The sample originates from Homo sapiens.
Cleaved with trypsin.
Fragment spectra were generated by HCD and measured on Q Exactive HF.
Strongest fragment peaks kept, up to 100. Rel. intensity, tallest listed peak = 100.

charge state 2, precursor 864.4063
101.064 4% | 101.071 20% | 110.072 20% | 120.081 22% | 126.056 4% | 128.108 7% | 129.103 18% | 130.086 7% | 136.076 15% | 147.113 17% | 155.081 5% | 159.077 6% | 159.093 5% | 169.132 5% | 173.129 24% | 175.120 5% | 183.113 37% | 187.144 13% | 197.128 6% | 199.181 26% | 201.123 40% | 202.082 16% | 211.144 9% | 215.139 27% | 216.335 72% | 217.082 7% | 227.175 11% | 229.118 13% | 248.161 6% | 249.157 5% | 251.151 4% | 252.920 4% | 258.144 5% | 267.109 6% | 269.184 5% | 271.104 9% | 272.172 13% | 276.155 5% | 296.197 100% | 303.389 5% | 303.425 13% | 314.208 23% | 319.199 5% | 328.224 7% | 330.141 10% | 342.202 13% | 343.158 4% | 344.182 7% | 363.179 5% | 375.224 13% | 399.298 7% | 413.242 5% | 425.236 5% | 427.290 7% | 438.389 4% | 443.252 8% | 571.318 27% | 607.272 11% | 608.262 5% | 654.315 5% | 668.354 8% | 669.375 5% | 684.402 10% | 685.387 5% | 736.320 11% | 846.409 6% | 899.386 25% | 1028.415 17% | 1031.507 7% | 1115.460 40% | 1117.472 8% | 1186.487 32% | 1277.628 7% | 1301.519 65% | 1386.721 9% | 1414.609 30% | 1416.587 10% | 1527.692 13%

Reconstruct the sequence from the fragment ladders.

At charge 2+, a precursor m/z of 864.4063 gives a neutral mass of 1726.798 Da.

Start at 19.018 (water plus a proton) and follow the y series from the C-terminus:
y1 147.113: +128.095 = K
y2 276.155: +129.042 = E
y3 375.224: +99.069 = V
y ion 607.272: +232.048 = an unread stretch
y ion 736.320: +129.048 = E
y ion 899.386: +163.066 = Y
y ion 1028.415: +129.029 = E
y ion 1115.460: +87.045 = S
y ion 1186.487: +71.027 = A
y ion 1301.519: +115.032 = D
y ion 1414.609: +113.090 = L/I
y ion 1527.692: +113.083 = L/I
The last y ion falls 200.11 short of MH+, which corresponds to tentatively L/I + S, or T + V, order unknown

From a start of one proton (1.007), the b ions read from the N-terminal end:
b2 201.123: +200.116 = tentatively L/I + S, or T + V, order unknown
b3 314.208: +113.085 = L/I
b4 427.290: +113.082 = L/I

The steps fix <200.116>LLDASEYE<232.048>VEK, where a mass stands for residues that they leave open. Read L as L or I.

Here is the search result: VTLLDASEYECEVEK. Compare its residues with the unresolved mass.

The gap of 200.116 is VT, calculated 200.116.
The gap of 232.048 is CE, calculated 232.052.
The whole peptide comes to 1726.797 Da, against 1726.798 measured.

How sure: 0.99
Explained peaks:
mz,ion
129.103,y1-18
130.086,y1-17
136.076,imm(Y)
147.113,y1
159.077,internal AS
173.129,a2
183.113,b2-18
187.144,internal TL-28
197.128,internal TL-18
199.181,internal LL-28
201.123,b2
215.139,internal TL
217.082,internal SE
227.175,internal LL
229.118,internal LD
258.144,y2-18
276.155,y2
296.197,b3-18
314.208,b3
328.224,internal TLL
342.202,internal LLD
375.224,y3
399.298,a4
413.242,internal LLDA
427.290,b4
443.252,internal TLLD
607.272,y5
736.320,y6
899.386,y7
1028.415,y8
1115.460,y9
1186.487,y10
1301.519,y11
1414.609,y12
1527.692,y13